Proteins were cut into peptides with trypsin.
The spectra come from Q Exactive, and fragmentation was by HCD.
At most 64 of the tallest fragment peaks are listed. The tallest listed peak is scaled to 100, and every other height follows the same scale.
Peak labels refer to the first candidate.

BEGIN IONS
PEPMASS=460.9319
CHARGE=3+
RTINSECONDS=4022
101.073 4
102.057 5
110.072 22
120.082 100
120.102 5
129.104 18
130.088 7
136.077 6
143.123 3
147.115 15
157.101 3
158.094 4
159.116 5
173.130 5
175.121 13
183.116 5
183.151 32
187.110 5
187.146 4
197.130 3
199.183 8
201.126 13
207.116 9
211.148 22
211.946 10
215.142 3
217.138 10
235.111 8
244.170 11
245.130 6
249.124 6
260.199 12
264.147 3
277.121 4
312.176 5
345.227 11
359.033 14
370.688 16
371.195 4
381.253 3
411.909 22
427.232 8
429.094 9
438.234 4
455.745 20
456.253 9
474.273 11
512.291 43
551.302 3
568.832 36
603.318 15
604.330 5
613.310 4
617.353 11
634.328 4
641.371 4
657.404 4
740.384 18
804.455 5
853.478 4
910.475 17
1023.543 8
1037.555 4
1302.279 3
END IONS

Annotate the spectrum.
175.121 [y1+ +R], 345.227 [y3+ +GL], 474.273 [y4+ +E], 603.318 [y5+ +E], 740.384 [y6+ +H], 370.688 [y6++], 427.232 [y7++ +L], 910.475 [y8+ +G], 455.745 [y8++], 1023.543 [y9+ +L], 512.291 [y9++], 568.832 [y10++ +L], 617.353 [y11++ +P], 411.909 [y11+++], 245.130 [b2+ +FP], 158.094 [y1-NH3+], 456.253 [y4-H2O+], 217.138 [a2+], 183.151 [internal PL-CO], 211.148 [internal PL], 381.253 [internal PLLG], 102.057 [imm. E], 110.072 [imm. H], 120.082 [imm. F]

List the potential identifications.
FPLLGLHEEGLR (99%)